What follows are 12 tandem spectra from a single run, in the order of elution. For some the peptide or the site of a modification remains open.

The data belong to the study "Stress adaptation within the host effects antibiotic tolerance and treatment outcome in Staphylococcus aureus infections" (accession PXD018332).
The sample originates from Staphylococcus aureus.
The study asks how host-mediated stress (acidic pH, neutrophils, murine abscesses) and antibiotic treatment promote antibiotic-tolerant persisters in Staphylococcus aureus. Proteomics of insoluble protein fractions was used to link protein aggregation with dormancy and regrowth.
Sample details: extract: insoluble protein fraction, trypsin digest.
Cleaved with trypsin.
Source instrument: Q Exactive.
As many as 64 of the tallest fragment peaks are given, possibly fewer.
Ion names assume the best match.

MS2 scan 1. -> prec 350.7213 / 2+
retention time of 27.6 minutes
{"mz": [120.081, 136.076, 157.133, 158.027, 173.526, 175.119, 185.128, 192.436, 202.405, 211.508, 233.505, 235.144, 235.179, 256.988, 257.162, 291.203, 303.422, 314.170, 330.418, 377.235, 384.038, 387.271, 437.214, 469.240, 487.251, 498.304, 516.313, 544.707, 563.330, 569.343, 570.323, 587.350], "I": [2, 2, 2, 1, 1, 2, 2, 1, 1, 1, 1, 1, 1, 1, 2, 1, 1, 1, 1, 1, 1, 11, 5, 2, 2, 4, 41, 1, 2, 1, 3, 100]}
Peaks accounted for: y6-NH3 570.323, y6 587.350
Candidate: LGVGLNK
Match probability: 45%
Observed mass: 699.428 Da

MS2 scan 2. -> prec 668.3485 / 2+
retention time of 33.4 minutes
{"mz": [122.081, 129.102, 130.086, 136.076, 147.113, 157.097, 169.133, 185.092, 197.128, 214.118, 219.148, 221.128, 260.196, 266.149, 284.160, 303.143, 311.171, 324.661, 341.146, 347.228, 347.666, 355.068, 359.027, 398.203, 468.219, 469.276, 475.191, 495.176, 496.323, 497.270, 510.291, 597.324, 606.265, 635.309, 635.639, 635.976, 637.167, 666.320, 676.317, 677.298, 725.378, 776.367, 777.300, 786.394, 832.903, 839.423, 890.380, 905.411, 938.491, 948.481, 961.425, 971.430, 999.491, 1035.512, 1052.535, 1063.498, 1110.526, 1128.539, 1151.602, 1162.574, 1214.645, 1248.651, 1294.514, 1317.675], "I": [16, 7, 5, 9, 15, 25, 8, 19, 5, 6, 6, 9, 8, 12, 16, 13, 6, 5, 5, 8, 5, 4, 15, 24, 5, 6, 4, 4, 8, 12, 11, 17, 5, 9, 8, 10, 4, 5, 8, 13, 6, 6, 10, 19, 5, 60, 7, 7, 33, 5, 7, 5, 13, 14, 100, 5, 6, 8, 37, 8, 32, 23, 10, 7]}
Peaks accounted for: y1-H2O 129.102, y1-NH3 130.086, imm. Y 136.076, y1 147.113, a2 157.097, internal-PV-CO 169.133, b2 185.092, internal-PV 197.128, internal-VN 214.118, y2 260.196, b3-H2O 266.149, b3 284.160, internal-PVN 311.171, y3 347.228, b4 398.203, a5 469.276, b5 497.270, y4 510.291, y5 597.324, y6 725.378, y7 839.423, y8 938.491, y9-NH3 1035.512, y9 1052.535, y10 1151.602, y11 1248.651
Candidate: SPVNVNQSYSIK
Match probability: 99%
Observed mass: 1334.682 Da

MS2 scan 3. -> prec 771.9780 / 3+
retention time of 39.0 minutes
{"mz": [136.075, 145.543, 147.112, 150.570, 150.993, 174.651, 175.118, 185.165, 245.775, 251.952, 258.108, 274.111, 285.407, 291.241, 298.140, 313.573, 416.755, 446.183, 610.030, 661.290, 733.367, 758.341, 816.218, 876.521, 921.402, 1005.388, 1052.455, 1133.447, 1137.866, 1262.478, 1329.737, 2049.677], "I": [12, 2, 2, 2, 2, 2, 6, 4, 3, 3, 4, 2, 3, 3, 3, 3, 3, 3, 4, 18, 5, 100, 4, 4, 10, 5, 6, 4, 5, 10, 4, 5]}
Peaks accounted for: imm. Y 136.075, y1 175.118, b3 258.108, internal-PAE 298.140, y6 661.290, y7 758.341, y8 921.402, y9 1052.455, b11 1133.447, b12 1262.478
Candidate: GEAYGQDDPAEEMYPGGENER
Match probability: 90%
Protein: Alanine--tRNA ligase (alaS, P67010)
Location: 177-197
Observed mass: 2312.912 Da

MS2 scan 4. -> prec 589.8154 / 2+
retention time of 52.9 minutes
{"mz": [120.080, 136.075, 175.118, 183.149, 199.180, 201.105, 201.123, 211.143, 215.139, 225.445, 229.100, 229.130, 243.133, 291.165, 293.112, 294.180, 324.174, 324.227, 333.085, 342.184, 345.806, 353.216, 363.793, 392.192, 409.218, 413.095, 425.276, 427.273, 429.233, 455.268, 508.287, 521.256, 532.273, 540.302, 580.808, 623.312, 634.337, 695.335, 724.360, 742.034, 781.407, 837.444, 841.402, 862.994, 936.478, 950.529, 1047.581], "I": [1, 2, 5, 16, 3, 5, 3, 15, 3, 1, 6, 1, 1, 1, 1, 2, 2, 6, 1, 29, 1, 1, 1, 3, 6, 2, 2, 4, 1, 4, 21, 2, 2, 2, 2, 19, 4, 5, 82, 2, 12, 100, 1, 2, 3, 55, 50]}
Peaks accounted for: imm. Y 136.075, y1 175.118, internal-PI-CO 183.149, a2 201.105, internal-PI 211.143, internal-IT 215.139, b2 229.100, y2-NH3 229.130, b3-H2O 324.174, internal-PII 324.227, b3 342.184, y3-NH3 392.192, y3 409.218, internal-PIIT 425.276, a4 427.273, internal-ITDV 429.233, b4 455.268, y4 508.287, internal-PIITD 540.302, prec-H2O 2+ 580.808, y5 623.312, y6 724.360, y7 837.444, y8 950.529, y9 1047.581
Candidate: MPIITDVYAR
Match probability: 99%
Observed mass: 1177.616 Da

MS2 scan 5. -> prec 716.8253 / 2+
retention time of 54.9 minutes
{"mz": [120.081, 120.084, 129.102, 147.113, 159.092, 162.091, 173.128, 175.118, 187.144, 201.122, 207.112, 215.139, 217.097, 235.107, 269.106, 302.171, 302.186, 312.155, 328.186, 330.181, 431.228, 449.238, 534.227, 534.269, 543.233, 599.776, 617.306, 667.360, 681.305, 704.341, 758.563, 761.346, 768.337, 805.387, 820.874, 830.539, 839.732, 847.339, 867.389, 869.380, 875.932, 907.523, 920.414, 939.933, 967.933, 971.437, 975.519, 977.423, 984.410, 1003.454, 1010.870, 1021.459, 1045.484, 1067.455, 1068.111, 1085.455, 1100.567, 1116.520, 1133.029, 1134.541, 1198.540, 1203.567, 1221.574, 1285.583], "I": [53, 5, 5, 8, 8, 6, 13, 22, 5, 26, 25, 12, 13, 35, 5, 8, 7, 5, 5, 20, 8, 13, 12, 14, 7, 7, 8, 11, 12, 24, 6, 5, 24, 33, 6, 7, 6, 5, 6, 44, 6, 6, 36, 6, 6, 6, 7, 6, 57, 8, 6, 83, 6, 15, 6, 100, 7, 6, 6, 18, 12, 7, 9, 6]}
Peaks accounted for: imm. F 120.081, internal-SI-CO 173.128, y1 175.118, internal-IT-CO 187.144, internal-SI 201.122, a2 207.112, internal-IT 215.139, b2-H2O 217.097, b2 235.107, internal-SIT 302.171, b3-H2O 330.181, b4-H2O 431.228, b4 449.238, y9-H2O 2+ 534.227, y4 534.269, y9 2+ 543.233, y10 2+ 599.776, y5-CH4SO 617.306, y5 681.305, y6-CH4SO 704.341, y6 768.337, y7-CH4SO 805.387, y7 869.380, y8-CH4SO 920.414, y8 984.410, y9-CH4SO 1021.459, y9-H2O 1067.455, y9 1085.455, y10-CH4SO 1134.541, y10 1198.540, y11-CH4SO 1221.574, y11 1285.583
Candidate: FSITDTSM(ox)MLDR
Match probability: 95%
Observed mass: 1431.636 Da

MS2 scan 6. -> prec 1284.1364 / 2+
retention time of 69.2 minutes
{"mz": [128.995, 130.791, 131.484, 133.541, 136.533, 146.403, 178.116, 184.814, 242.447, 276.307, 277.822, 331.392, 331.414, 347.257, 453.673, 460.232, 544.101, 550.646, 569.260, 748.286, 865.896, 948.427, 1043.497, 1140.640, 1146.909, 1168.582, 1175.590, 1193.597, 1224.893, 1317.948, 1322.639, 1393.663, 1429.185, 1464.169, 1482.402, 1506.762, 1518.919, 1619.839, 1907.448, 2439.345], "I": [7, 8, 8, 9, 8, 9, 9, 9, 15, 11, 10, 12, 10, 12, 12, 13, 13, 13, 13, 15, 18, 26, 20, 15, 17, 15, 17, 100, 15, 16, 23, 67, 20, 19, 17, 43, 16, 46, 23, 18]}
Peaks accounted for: b9 948.427, b10-H2O 1043.497, y11-H2O 1175.590, y11 1193.597, y12 1322.639, y13 1393.663, y14 1506.762, y15 1619.839
Candidate: GYLDDVDGLIIAEPTGSGIYYAHK
Match probability: 60%
Observed mass: 2566.258 Da

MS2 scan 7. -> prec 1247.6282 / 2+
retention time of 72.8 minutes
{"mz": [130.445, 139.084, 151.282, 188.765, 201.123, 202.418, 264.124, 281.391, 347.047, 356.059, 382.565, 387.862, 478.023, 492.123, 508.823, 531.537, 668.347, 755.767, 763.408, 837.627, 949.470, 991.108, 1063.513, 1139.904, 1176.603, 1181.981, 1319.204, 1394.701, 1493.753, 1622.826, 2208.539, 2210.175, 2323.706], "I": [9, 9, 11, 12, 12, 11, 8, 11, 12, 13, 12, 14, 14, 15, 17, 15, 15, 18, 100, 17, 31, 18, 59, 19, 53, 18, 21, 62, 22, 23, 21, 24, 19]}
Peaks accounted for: b2 201.123, y7 763.408, y9 949.470, y10 1063.513, y11 1176.603, y13 1394.701, y15 1622.826
Candidate: TVIADDSGLEVFALNGEPGIYSAR
Match probability: 90%
Protein: dITP/XTP pyrophosphatase (SAV1152, P64309)
Location: 63-86
Observed mass: 2493.242 Da

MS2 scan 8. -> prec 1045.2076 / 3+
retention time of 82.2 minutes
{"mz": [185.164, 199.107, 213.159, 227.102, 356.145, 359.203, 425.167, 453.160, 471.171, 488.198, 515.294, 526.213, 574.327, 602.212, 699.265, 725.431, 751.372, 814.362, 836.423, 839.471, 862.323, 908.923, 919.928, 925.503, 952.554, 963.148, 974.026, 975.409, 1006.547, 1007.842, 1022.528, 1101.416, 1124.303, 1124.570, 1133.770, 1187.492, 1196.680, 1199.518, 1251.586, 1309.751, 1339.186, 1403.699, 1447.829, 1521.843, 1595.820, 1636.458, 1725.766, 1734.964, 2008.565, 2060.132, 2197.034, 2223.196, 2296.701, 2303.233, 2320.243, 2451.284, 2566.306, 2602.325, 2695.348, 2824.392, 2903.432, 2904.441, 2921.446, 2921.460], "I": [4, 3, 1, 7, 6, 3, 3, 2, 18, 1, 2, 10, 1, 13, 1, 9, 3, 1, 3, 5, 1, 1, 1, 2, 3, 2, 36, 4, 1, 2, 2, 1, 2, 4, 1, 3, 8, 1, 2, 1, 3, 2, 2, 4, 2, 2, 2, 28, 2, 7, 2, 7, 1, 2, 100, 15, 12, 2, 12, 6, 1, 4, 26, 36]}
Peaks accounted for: a2 185.164, internal-PE-CO 199.107, b2 213.159, internal-PE 227.102, internal-PEE 356.145, y3 359.203, internal-PEED 471.171, y5 515.294, internal-PEEDM 602.212, internal-PEEDMP 699.265, y7 725.431, b7 814.362, y8 839.471, y17 2+ 925.503, y9 952.554, y18 2+ 974.026, y11 1196.680, y24-H2O 2+ 1339.186, y25-H2O 2+ 1403.699, y14 1521.843, y16 1734.964, y19 2060.132, y20 2223.196, y21-NH3 2303.233, y21 2320.243, y22 2451.284, y23 2566.306, y24 2695.348, y25 2824.392, y26-H2O 2903.432, y26-NH3 2904.441, y26 2921.460
Candidate: IVPEEDMPYLPDGRPIDIMLNPLGVPSR
Match probability: 99%
Protein: DNA-directed RNA polymerase subunit beta (rpoB, Q932F8)
Location: 938-965
Observed mass: 3132.601 Da

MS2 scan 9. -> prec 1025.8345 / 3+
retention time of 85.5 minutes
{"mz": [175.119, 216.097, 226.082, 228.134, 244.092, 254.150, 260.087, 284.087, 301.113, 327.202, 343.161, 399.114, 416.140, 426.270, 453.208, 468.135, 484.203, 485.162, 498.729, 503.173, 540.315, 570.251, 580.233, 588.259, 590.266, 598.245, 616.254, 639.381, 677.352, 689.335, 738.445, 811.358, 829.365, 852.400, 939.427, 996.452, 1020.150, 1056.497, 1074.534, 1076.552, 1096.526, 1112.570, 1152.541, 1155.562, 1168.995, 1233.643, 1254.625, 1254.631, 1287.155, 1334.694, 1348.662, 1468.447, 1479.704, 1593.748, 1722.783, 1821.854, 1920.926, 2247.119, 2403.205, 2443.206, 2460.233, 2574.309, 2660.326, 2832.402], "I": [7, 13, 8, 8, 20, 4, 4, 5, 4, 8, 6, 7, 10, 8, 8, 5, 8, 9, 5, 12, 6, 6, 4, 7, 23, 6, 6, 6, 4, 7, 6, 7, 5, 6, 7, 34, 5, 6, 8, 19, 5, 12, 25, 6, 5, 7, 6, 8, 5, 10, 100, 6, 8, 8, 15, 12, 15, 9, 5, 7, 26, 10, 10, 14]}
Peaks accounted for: y1 175.119, a2 216.097, b2-H2O 226.082, internal-VQ 228.134, b2 244.092, internal-PVG 254.150, internal-GDS 260.087, b3-NH3 284.087, b3 301.113, internal-VVQ 327.202, internal-VEN 343.161, b4-NH3 399.114, b4 416.140, internal-VVQV 426.270, y3 453.208, b5-H2O 485.162, y8 2+ 498.729, b5 503.173, a6 588.259, y4 590.266, b6-H2O 598.245, b6 616.254, y5 689.335, b9-H2O 811.358, b9 829.365, y6 852.400, y7 939.427, y8 996.452, prec-NH3 3+ 1020.150, b11 1056.497, y19 2+ 1074.534, y10 1152.541, b12 1155.562, b13 1254.631, y24 2+ 1287.155, y12 1348.662, y13 1479.704, y14 1593.748, y15 1722.783, y16 1821.854, y17 1920.926, y20 2247.119, y22 2403.205, y23-NH3 2443.206, y23 2460.233, y25 2660.326, y27 2832.402
Candidate: NEGDSIGGVVQVVVENMPVGVGSYVHYDR
Match probability: 99%
Protein: Chorismate synthase (aroC, P63613)
Location: 209-237
Observed mass: 3074.482 Da

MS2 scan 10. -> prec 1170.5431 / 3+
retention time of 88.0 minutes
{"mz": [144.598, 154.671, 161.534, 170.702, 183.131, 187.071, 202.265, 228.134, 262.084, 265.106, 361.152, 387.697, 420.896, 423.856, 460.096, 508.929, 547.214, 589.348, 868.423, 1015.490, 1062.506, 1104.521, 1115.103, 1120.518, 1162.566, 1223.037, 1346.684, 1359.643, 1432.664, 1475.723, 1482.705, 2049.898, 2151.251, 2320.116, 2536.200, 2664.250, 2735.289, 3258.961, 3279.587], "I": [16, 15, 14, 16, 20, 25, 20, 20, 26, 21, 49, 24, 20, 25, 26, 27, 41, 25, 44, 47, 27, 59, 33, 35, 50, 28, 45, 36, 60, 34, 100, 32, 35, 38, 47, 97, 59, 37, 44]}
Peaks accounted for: b2 187.071, internal-NM(ox) 262.084, internal-VNM(ox) 361.152, b5 547.214, y7 868.423, y8 1015.490, y9 1162.566, y11 1346.684, y24-NH3 2+ 1359.643, y25 2+ 1432.664, y12 1475.723, y19 2320.116, y21 2536.200, y23 2664.250, y24 2735.289
Candidate: DAVNM(ox)VEAGASEITEQEMLEAIFFGHEEIQR
Match probability: 90%
Protein: Polyribonucleotide nucleotidyltransferase (pnp, Q99UJ8)
Location: 184-214
Observed mass: 3508.607 Da

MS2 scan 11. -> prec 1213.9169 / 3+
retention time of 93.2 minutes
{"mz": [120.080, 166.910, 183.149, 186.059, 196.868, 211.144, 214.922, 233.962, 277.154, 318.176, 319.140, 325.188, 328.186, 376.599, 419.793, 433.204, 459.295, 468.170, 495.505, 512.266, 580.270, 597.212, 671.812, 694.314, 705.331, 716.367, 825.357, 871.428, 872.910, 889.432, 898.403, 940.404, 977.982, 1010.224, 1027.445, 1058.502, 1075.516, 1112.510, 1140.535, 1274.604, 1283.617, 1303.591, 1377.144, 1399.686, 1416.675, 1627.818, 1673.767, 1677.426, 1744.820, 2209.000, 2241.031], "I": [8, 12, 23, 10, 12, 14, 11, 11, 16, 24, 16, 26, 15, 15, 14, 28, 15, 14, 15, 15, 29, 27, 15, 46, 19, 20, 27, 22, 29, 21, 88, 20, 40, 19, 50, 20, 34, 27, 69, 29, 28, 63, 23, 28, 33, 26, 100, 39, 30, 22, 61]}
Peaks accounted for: imm. F 120.080, internal-PI-CO 183.149, internal-PI 211.144, internal-LY 277.154, y3 318.176, internal-GFN 319.140, internal-PVQ 325.188, y4 433.204, y5 580.270, y6 694.314, b8-H2O 871.428, b8 889.432, y8 898.403, y9 1027.445, b9 1075.516, y20-NH3 2+ 1112.510, y10 1140.535, y23-NH3 2+ 1274.604, y11 1303.591, b12 1399.686, y12 1416.675, y20 2241.031
Candidate: LEGFNSLQWPVQPDGTDEPILYLEGFNFDNGK
Match probability: 90%
Protein: Putative formate dehydrogenase SAV2309 (SAV2309, Q931G2)
Location: 770-801
Observed mass: 3638.729 Da

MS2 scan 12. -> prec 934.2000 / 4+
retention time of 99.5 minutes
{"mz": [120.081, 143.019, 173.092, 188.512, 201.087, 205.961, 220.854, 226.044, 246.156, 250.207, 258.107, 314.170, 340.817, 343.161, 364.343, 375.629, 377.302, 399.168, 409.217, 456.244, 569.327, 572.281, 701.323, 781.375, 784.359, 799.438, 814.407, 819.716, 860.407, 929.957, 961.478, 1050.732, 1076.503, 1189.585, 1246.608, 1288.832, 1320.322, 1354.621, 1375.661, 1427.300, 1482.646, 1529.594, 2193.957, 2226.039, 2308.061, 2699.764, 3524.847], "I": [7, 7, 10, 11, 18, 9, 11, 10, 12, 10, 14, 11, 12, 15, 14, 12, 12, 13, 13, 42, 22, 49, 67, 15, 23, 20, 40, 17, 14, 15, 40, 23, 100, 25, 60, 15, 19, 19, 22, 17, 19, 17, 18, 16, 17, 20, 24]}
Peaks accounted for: imm. F 120.081, a2 173.092, b2 201.087, y2 246.156, internal-EAG 258.107, b3 314.170, internal-AVGD 343.161, internal-PWD 399.168, y3 409.217, b5 456.244, b6 569.327, y4 572.281, y5 701.323, b8 799.438, y6 814.407, y7 961.478, y8 1076.503, y9 1189.585, y10 1246.608, y11 1375.661
Candidate: AEIAAIMVYEAGKPWDEAVGDAAEGIDFIEYYAR
Match probability: 90%
Protein: 1-pyrroline-5-carboxylate dehydrogenase (rocA, P63939)
Location: 113-146
Observed mass: 3732.771 Da